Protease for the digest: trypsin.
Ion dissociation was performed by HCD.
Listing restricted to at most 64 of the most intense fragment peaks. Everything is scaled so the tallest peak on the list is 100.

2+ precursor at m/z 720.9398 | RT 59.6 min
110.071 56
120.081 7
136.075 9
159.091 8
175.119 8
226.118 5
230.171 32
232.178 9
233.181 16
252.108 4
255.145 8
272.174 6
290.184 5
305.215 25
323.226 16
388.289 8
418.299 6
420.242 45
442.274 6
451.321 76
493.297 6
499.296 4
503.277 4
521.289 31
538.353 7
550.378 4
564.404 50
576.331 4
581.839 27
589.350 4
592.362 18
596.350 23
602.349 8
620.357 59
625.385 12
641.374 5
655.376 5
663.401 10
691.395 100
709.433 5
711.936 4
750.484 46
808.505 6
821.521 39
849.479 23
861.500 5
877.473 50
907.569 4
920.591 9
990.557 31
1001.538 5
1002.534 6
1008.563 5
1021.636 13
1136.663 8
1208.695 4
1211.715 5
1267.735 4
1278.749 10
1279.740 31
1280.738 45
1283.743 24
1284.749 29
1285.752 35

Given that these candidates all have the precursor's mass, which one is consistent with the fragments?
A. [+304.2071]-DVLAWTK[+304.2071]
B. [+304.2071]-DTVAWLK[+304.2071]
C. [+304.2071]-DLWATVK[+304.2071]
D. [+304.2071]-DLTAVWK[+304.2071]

Result: B, [+304.2071]-DTVAWLK[+304.2071].

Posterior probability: 99%
Fragment assignments: y1 (451.321) | y2 (564.404) | y3 (750.484) | y4 (821.521) | y5 (920.591) | y6 (1021.636) | b1 (420.242) | b2 (521.289) | b3 (620.357) | b4 (691.395) | b5 (877.473) | b6 (990.557) | b2-H2O (503.277) | b3-H2O (602.349) | a2 (493.297) | a3 (592.362) | a4 (663.401) | a5 (849.479) | parent-H2O^2 (711.936) | immonium W (159.091) | tag ion (305.215)